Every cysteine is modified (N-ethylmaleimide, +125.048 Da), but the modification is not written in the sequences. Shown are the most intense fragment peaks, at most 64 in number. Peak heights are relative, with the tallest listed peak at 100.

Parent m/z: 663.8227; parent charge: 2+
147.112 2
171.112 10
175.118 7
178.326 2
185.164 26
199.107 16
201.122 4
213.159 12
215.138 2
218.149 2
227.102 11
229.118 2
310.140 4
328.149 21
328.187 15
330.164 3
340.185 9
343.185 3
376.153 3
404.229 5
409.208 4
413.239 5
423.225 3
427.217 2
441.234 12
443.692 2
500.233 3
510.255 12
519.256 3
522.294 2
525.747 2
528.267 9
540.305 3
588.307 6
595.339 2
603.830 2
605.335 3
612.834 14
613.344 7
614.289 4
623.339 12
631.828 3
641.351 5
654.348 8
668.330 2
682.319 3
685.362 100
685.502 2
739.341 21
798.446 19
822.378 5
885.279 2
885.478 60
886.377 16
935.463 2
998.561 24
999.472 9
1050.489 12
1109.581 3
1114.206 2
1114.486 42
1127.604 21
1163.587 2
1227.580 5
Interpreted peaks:
| m/z | ion |
|---|---|
| 147.112 | y1+ |
| 218.149 | y2+ |
| 404.229 | y3+ |
| 519.256 | y4+ |
| 682.319 | y5+ |
| 739.341 | y6+ |
| 886.377 | y7+ |
| 443.692 | y7++ |
| 500.233 | y8++ |
| 1114.486 | y9+ |
| 1227.580 | y10+ |
| 614.289 | y10++ |
| 213.159 | b2+ |
| 328.187 | b3+ |
| 588.307 | b5+ |
| 201.122 | y2-NH3+ |
| 822.378 | y7-CH4SO+ |
| 935.463 | y8-CH4SO+ |
| 1050.489 | y9-CH4SO+ |
| 185.164 | a2+ |
| 631.828 | p-CH4SO++ |
| 376.153 | internal DLM[+15.9949] |
Proposed peptide: VLDLM[+15.9949]GYDWAK
Probability correct: 0.99
PTMs: oxidation on M5; Elemental formula: C61H91N13O18S; Precursor error: -1.3 ppm; Matched intensity: 31%; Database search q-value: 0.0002; Residues the ladder does not order: none
Probable co-eluting peptide: TPELSLPALNDR [z=2] - y1+ 175.118, b2+ 199.107, b3+ 328.149, b4+ 441.234, b5+ 528.267, b6+ 641.351, y6+ 685.362, y7+ 798.446, y8+ 885.478, y9+ 998.561, y10+ 1127.604

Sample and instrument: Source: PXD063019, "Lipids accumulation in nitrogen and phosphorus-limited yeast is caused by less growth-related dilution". Organisms in this study: Yarrowia lipolytica and Rhodotorula toruloides. The sample: strain: IFO0880; material: cells; method: label-free data-dependent acquisition, Orbitrap Fusion Lumos. Proteins were digested with trypsin. Peptide fragmentation: HCD.